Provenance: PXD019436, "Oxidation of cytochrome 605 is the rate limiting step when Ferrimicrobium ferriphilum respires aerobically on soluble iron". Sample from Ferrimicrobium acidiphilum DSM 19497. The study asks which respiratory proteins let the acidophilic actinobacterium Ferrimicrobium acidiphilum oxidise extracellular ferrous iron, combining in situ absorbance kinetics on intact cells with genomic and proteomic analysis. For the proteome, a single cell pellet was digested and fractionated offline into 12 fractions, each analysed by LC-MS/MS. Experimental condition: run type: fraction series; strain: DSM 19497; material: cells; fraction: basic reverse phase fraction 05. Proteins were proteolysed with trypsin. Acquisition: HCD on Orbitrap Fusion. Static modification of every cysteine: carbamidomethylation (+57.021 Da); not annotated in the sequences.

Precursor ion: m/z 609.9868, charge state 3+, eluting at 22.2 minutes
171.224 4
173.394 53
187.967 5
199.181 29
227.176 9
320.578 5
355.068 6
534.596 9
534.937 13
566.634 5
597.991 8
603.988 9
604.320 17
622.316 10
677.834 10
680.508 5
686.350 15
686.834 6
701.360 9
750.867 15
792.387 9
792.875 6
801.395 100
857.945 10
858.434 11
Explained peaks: 701.360 -> y6 | 622.316 -> y11^2 | 686.350 -> y12^2 | 750.867 -> y13^2 | 801.395 -> y14^2 | 534.596 -> y14^3 | 857.945 -> y15^2 | 227.176 -> b2 | 677.834 -> y12-NH3^2 | 792.387 -> y14-H2O^2 | 792.875 -> y14-NH3^2 | 199.181 -> a2 | 603.988 -> precursor-H2O^3 | 604.320 -> precursor-NH3^3
Top hit: LLTEQGDKLEGPERDK (0.90)
Theoretical neutral mass: 1826.9374 Da
Error: +0.6 ppm